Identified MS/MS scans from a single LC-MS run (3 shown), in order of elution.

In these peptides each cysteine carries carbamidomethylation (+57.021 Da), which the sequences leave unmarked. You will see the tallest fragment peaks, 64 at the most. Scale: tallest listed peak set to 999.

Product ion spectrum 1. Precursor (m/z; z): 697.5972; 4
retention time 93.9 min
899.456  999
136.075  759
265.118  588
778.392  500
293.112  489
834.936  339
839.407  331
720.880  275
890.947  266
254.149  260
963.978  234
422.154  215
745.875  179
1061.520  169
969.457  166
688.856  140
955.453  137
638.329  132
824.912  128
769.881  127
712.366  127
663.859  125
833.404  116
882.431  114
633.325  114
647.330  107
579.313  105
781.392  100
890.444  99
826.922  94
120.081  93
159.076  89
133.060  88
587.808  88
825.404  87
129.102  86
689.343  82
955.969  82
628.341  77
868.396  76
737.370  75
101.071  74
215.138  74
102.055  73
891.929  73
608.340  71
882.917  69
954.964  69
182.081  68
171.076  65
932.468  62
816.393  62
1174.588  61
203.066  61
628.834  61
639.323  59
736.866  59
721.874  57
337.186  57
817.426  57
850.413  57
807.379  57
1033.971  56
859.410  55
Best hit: GTLPPAALESSDSANTTIEDEDAKARK
P(correct): 99%
Observed mass: 2786.360 Da
Peaks accounted for: 102.055 = immonium E | 129.102 = y1-H2O | 159.076 = b2 | 254.149 = b3-H2O | 337.186 = int. PPAA | 579.313 = int. PPAALE | 587.808 = y10²⁺ | 608.340 = b7 | 638.329 = y11²⁺ | 688.856 = y12²⁺ | 736.866 = y13-H2O²⁺ | 737.370 = y13-NH3²⁺ | 745.875 = y13²⁺ | 781.392 = y14²⁺ | 816.393 = y15-NH3²⁺ | 824.912 = y15²⁺ | 839.407 = y24³⁺ | 882.431 = y16²⁺ | 932.468 = y8 | 969.457 = y18²⁺ | 1033.971 = y19²⁺ | 1061.520 = y9 | 1174.588 = y10

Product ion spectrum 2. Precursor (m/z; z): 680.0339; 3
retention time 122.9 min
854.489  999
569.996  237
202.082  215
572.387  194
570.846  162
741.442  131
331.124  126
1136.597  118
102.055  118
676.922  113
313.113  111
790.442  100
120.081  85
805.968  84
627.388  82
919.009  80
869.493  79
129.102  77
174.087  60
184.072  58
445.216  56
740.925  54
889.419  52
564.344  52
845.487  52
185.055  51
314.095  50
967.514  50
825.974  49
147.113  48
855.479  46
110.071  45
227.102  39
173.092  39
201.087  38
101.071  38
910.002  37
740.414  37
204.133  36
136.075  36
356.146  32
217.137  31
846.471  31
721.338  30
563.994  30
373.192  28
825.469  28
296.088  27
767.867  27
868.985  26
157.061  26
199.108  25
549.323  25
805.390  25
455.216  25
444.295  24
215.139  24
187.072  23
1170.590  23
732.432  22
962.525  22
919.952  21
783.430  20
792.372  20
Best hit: NSEPEEVIPSRLDIRVGK
P(correct): 99%
Observed mass: 2037.080 Da
Peaks accounted for: 102.055 = immonium E | 129.102 = y1-H2O | 147.113 = y1 | 174.087 = a2 | 184.072 = b2-H2O | 185.055 = b2-NH3 | 199.108 = int. EP-CO | 202.082 = b2 | 204.133 = y2 | 227.102 = int. EP | 313.113 = b3-H2O | 314.095 = b3-NH3 | 331.124 = b3 | 356.146 = int. EPE | 455.216 = int. PEEV | 569.996 = y15³⁺ | 570.846 = y10²⁺ | 572.387 = y5 | 627.388 = y11²⁺ | 676.922 = y12²⁺ | 732.432 = y13-H2O²⁺ | 741.442 = y13²⁺ | 805.968 = y14²⁺ | 845.487 = y15-H2O²⁺ | 854.489 = y15²⁺ | 910.002 = y16-H2O²⁺ | 919.009 = y16²⁺ | 962.525 = y17²⁺

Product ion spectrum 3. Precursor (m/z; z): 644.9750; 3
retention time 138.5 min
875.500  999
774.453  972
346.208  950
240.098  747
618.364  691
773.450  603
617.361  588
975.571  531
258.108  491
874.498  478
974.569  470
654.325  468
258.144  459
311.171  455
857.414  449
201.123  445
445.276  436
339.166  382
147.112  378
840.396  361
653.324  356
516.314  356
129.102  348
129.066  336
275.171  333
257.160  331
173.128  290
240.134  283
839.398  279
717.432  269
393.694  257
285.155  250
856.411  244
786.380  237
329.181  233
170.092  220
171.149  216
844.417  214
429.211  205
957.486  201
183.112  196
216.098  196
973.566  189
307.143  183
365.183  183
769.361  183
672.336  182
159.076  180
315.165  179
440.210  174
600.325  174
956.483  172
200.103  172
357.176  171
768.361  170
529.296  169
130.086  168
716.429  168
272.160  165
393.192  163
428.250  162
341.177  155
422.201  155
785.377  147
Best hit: NMGLYGERVGAFTMVCK
P(correct): 90%
Observed mass: 1931.903 Da
Peaks accounted for: 129.102 = y1-H2O | 130.086 = y1-NH3 | 147.112 = y1 | 307.143 = y2 | 393.192 = y6²⁺ | 785.377 = y6 | 844.417 = y15²⁺ | 856.411 = y7

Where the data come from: Sample origin: Homo sapiens. Conditions of this sample: material: brain; extract: sarkosyl-insoluble fraction; method: label-free LC-MS/MS, Q Exactive Plus. Digestion protease: trypsin. The spectra were recorded with HCD fragmentation.